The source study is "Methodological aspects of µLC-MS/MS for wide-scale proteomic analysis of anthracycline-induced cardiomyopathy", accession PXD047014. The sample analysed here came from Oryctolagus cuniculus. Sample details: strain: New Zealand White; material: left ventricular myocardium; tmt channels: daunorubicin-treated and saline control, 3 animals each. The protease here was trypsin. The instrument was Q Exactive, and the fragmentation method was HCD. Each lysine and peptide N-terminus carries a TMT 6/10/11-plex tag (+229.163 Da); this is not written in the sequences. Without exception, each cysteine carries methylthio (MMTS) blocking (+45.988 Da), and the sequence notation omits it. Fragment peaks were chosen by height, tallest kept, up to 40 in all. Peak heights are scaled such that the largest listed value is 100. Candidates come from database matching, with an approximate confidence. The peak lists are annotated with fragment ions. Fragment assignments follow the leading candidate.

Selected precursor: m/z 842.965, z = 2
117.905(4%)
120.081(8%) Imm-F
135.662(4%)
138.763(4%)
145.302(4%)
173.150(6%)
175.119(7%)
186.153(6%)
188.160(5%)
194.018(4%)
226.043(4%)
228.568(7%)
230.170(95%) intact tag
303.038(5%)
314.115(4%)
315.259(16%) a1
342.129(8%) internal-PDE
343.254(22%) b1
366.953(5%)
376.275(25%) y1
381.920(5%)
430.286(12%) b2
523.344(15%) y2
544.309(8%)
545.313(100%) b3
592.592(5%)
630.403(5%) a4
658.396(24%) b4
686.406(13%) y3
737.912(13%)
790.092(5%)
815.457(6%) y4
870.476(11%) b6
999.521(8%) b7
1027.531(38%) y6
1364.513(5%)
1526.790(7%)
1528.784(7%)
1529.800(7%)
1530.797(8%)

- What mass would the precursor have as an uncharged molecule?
  1683.915 Da, the result of (m/z minus 1.00728) times 2.

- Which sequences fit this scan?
  ISDIPDEYFK
Estimated confidence: 0.99

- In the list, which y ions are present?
  y1, y2, y3, y4 and y6.

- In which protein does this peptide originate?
  Lumican (LUM, O46379), residues 126 to 135.